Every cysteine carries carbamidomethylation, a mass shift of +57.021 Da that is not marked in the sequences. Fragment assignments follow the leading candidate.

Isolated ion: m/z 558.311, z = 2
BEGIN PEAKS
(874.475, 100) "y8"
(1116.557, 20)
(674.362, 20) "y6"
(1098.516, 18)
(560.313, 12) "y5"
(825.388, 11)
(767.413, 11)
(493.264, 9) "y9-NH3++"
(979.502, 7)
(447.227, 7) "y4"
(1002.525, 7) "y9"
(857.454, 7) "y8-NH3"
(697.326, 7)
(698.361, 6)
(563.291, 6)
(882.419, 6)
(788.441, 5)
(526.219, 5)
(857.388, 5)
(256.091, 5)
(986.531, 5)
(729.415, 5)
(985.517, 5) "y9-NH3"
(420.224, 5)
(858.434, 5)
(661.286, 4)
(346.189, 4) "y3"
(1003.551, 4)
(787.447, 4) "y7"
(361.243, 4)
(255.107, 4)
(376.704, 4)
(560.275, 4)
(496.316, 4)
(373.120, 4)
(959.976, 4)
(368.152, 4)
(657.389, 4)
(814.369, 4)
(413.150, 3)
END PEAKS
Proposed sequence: LQSLNLTGNR [0.99]
Modified residues: none
Formula: C46H82N16O16
Share of listed intensity explained: 49%
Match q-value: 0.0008
Protein: Leucine-rich repeat-containing protein 47 (Lrrc47, Q505F5)
Species: Mus musculus
Neutral mass: 1114.607 Da
Stretches of unproven order: G8-R10

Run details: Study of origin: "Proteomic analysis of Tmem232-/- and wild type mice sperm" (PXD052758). In terms of species, the sample is from Mus musculus. Conditions of this sample: material: sperm from caudal epididymis; time: 8 weeks old; multiplexed genotypes: Tmem232 knockout and wild type. Proteolysis: trypsin. Source instrument: timsTOF Pro. The peak lists were processed by MaxQuant, which moves fragments of known charge to their 1+ m/z.